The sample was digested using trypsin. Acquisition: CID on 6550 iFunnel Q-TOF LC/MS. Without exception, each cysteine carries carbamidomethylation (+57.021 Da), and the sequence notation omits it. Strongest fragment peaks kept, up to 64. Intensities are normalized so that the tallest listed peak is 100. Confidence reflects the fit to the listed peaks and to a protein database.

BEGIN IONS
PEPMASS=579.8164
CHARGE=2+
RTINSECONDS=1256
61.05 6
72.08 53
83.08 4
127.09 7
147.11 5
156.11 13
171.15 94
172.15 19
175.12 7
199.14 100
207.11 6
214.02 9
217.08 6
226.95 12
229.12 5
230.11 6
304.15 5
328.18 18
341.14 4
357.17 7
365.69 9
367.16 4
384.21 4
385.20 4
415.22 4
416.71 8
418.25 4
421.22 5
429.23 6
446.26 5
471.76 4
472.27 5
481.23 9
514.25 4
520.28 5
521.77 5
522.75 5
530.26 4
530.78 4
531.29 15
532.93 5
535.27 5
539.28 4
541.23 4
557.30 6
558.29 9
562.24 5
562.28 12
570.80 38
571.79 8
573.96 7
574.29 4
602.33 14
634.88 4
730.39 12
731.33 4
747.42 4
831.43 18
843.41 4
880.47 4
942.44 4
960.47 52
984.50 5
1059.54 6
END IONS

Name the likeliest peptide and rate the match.
VVETQANLER [90%]

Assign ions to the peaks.
* 175.12 = y1
* 531.29 = y4
* 602.33 = y5
* 730.39 = y6
* 365.69 = y6 2+
* 831.43 = y7
* 960.47 = y8
* 1059.54 = y9
* 199.14 = b2
* 328.18 = b3
* 429.23 = b4
* 557.30 = b5
* 984.50 = b9
* 514.25 = y4-NH3
* 521.77 = y9-NH3 2+
* 539.28 = b5-H2O
* 171.15 = a2
* 570.80 = precursor-H2O 2+
* 229.12 = VE internal
* 357.17 = NLE internal
* 72.08 = Imm-V

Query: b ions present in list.
b2, b3, b4, b5 and b9.

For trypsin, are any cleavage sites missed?
None.